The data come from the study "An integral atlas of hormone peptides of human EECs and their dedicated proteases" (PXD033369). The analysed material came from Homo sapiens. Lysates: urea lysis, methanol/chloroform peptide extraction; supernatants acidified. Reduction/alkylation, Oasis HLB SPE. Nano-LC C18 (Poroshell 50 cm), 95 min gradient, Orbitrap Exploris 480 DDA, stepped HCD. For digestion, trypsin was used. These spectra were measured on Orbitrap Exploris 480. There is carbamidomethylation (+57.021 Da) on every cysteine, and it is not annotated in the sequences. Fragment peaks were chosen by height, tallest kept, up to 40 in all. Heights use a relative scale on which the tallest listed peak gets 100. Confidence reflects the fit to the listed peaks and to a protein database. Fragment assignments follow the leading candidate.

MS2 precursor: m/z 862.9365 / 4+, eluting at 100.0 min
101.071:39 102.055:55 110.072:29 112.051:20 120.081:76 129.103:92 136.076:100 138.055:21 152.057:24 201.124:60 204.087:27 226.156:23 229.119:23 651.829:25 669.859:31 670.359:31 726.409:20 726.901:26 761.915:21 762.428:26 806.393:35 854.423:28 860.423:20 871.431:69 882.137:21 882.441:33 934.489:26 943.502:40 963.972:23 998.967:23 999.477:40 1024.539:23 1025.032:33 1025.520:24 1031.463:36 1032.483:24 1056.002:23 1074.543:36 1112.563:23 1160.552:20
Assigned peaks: {"871.431": "y_7", "1031.463": "y_8 +C", "998.967": "y_16^2", "229.119": "b_2 +DL", "669.859": "b_12^2", "726.409": "b_13^2 +I", "761.915": "b_14^2 +A", "1024.539": "b_18^2", "129.103": "y_1-18", "934.489": "b_17-17^2", "201.124": "a_2", "101.071": "imm. Q", "102.055": "imm. E", "110.072": "imm. H", "120.081": "imm. F", "136.076": "imm. Y", "670.359": "b_12^2+i", "999.477": "y_16^2+i", "1025.032": "b_18^2+i"}
Best match: DLGEEHFKGLVLIAFSQYLQQCPFDEHVK with an M+1 precursor
Match confidence: 35%
Other possibilities: DLGEEHFKGLVLIAFSQ[Deamidated]YLQQCPFDEHVK (30%); DLGEEHFKGLVLIAFSQYLQQ[Deamidated]CPFDEHVK (10%); DLGEEHFKGLVLIAFSQYLQ[Deamidated]QCPFDEHVK (10%)
Protein match: Albumin (ALB, P02769); Measured neutral mass: 3447.717 Da (M+1 peak)